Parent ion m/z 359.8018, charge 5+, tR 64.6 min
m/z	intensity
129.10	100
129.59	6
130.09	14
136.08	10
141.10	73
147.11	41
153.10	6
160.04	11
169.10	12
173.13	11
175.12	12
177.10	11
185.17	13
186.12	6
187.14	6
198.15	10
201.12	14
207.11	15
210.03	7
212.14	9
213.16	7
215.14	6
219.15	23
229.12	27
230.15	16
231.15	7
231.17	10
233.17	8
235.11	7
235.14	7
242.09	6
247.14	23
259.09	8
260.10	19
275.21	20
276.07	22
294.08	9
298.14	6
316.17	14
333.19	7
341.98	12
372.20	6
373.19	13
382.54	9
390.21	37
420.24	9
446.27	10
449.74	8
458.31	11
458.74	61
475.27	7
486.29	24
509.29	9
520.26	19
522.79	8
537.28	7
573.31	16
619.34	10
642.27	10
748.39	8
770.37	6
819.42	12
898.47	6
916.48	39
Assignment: [Carbamidomethyl]-KFGFITKPAETQDKK, favoured; else K[Carbamidomethyl]FGFITKPAETQDKK, outside chance
The doubt is over which residue is modified.
Matched peaks, assuming the first: {"129.10": "y1-18", "458.74": "y8(2+)", "147.11": "y1", "916.48": "y8", "390.21": "b3", "275.21": "y2", "520.26": "b4-17", "573.31": "y10(2+)", "316.17": "b2-17", "130.09": "y1-17", "373.19": "b3-17", "819.42": "y7", "642.27": "internal PAETQD", "619.34": "y5", "509.29": "a4", "382.54": "y10(3+)", "420.24": "y11(3+)", "449.74": "y8-18(2+)", "748.39": "y6", "522.79": "y9(2+)", "537.28": "b4", "333.19": "b2", "298.14": "internal PAE", "372.20": "b3-18", "186.12": "b1", "129.59": "y2-17(2+)", "898.47": "y8-18"}

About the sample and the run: Sample organism: Saccharomyces cerevisiae. The study asks how nucleocytoplasmic shuttling of the yeast mRNA decay factor Xrn1, imported by the karyopherin Kap120 through two nuclear localization sequences, controls mRNA synthesis and decay. Proteomics runs profile the interactome of FLAG-tagged Xrn1 purified from yeast. Digestion of the proteins employed trypsin. Run on Q Exactive, fragmented with HCD.